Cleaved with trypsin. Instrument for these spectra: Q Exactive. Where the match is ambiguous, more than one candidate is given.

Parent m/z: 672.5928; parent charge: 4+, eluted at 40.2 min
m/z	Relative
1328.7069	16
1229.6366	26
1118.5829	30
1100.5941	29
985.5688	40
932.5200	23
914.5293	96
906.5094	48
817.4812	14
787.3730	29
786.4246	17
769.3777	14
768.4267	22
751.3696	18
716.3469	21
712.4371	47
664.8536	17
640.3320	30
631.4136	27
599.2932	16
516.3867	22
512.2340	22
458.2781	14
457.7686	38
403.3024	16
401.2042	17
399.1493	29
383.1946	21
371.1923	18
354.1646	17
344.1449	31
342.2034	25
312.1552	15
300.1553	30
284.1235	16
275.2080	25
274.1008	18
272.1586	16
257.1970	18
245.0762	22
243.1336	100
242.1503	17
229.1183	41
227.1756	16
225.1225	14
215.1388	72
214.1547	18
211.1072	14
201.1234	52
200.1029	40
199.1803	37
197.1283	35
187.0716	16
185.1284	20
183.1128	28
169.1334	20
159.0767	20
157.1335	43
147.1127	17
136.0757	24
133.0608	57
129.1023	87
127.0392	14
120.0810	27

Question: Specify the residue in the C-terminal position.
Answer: K, that is, lysine.

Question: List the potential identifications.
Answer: IESALSDAMAQLEVEDAPADDLKKK
Match confidence: very high, 99%

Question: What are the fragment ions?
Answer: 147.1127 y1 | 275.2080 y2 | 403.3024 y3 | 516.3867 y4 | 631.4136 y5 | 817.4812 y7 | 914.5293 y8 | 457.7686 y8++ | 985.5688 y9 | 1100.5941 y10 | 1229.6366 y11 | 1328.7069 y12 | 664.8536 y12++ | 243.1336 b2 | 401.2042 b4 | 716.3469 b7 | 129.1023 y1-H2O | 257.1970 y2-H2O | 225.1225 b2-H2O | 312.1552 b3-H2O | 383.1946 b4-H2O | 769.3777 b8-H2O | 215.1388 a2 | 272.1586 int. SAL | 274.1008 int. SDA | 284.1235 int. DAP | 342.2034 int. LEV | 344.1449 int. VED | 371.1923 int. QLE | 399.1493 int. PADD | 512.2340 int. PADDL | 640.3320 int. PADDLK

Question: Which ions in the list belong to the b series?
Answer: b2, b4 and b7.

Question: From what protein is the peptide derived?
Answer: non-chaperonin molecular chaperone ATPase (AA0117_g8627, A0A177DPM7, Alternaria alternata), residues 575 to 599.

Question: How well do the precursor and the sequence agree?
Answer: A theoretical m/z of 672.5916 puts the error at +1.8 ppm.

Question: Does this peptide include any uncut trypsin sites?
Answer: Cleavage was missed after K23 and K24, for a total of 2.